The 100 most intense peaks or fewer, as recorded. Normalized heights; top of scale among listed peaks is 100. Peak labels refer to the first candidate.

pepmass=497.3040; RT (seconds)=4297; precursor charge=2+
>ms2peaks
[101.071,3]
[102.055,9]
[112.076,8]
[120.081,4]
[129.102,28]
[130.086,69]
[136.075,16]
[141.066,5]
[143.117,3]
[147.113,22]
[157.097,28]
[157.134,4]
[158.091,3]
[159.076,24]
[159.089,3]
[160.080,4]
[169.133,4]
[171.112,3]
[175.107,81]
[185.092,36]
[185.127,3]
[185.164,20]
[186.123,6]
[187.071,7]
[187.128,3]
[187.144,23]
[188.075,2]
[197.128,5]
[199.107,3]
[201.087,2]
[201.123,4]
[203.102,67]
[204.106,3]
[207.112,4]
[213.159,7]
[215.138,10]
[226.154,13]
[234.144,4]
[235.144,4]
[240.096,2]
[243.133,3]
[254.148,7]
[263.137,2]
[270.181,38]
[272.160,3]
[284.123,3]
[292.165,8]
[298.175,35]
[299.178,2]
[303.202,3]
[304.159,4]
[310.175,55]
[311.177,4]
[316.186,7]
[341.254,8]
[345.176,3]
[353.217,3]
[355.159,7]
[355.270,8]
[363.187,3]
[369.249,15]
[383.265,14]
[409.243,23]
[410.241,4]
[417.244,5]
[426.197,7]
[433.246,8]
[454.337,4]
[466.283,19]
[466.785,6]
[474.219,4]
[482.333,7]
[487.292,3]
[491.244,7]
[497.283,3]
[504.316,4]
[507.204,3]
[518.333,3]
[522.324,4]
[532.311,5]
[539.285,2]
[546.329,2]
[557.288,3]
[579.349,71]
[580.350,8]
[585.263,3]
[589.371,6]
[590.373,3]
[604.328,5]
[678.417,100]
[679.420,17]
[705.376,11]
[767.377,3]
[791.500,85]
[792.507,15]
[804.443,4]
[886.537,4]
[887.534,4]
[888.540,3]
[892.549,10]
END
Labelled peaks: y1-H2O (129.102) | y1-NH3 (130.086) | Y immonium (136.075) | GL-CO internal (143.117) | y1 (147.113) | VG internal (157.097) | GL internal (171.112) | a2 (175.107) | b2-H2O (185.092) | IV-CO internal (185.164) | TI-CO internal (187.144) | TI-H2O internal (197.128) | b2 (203.102) | b2 13C (204.106) | IV internal (213.159) | TI internal (215.138) | VY-CO internal (235.144) | VY internal (263.137) | IVG internal (270.181) | y2-H2O (292.165) | b3-H2O (298.175) | b3-H2O 13C (299.178) | y2 (310.175) | y2 13C (311.177) | b3 (316.186) | VGLV internal (369.249) | IVGL internal (383.265) | y3 (409.243) | GLVY internal (433.246) | y4-H2O (504.316) | y4 (522.324) | y5 (579.349) | y5 13C (580.350) | y6 (678.417) | y6 13C (679.420) | y7 (791.500) | y7 13C (792.507) | y8 (892.549)
What it could be:
* TTIVGLVYK [99%]
Monoisotopic mass: 992.5906 Da
Error: +2.8 ppm
Species: Marchantia polymorpha
Measured neutral mass: 992.593 Da
Cleavage: one end was not made by the enzyme
Order not shown by the fragments: none

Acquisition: The sample was obtained from Marchantia polymorpha. The proteins underwent trypsin digestion. Acquisition details: instrument Q Exactive Plus, fragmentation HCD.